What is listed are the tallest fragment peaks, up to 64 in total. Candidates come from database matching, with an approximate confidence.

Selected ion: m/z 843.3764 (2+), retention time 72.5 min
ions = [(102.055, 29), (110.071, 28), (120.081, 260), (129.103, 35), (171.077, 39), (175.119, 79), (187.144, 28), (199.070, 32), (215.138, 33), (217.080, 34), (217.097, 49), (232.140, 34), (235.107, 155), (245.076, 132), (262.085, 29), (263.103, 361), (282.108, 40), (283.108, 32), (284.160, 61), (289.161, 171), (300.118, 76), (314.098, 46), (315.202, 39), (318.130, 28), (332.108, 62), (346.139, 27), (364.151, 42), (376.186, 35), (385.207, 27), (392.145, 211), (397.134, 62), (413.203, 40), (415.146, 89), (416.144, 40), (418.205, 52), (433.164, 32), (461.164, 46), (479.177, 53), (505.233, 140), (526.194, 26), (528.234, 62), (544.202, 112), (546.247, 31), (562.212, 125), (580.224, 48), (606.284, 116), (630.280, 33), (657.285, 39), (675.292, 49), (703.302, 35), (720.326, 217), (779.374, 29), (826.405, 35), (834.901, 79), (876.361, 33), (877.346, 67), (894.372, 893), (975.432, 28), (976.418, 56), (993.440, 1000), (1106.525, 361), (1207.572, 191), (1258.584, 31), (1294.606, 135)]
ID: FDESTIVC(+71.04)NTSEGGR (90%)
Modified residues: propionamide on C8
Monoisotopic mass: 1684.7363 Da
Precursor error: +1.2 ppm
Explained intensity: 82%
Backbone bonds with an ion: 13 of 14
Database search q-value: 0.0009
Protein: Galectin-2 (Lgals2, Q9CQW5)
Species: Mus musculus
Measured neutral mass: 1684.738 Da
Peak labels: y9 993.440 | y8 894.372 | b2 263.103 | y10 1106.525 | imm F 120.081 | y7 720.326 | b3 392.145 | y11 1207.572 | y3 289.161 | a2 235.107 | y5 505.233 | y12 1294.606 | int DE 245.076 | b5-H2O 562.212 | y6 606.284 | y1 175.119 | int EST-H2O 300.118 | y8-NH3 877.346 | int DES 332.108 | y9-NH3 976.418 | b4 479.177 | y4 418.205 | b6-H2O 675.292 | b5 580.224 | b4-H2O 461.164 | int DES-H2O 314.098 | a3 364.151 | y7-NH3 703.302 | y2 232.140 | int ES 217.080 | int TI 215.138 | y8-H2O 876.361 | int ES-H2O 199.070 | imm E 102.055 | y9-H2O 975.432 | int TI-CO 187.144 | int EST 318.130

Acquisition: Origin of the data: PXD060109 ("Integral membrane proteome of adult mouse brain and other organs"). Biological source: Mus musculus. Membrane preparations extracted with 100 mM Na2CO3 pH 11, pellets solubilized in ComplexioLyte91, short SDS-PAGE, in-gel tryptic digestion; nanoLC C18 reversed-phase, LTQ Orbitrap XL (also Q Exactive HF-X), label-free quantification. Sample conditions: genotype: wild type; material: intestine; extract: integral membrane fraction (carbonate-extracted); time: adult. For digestion, trypsin was used.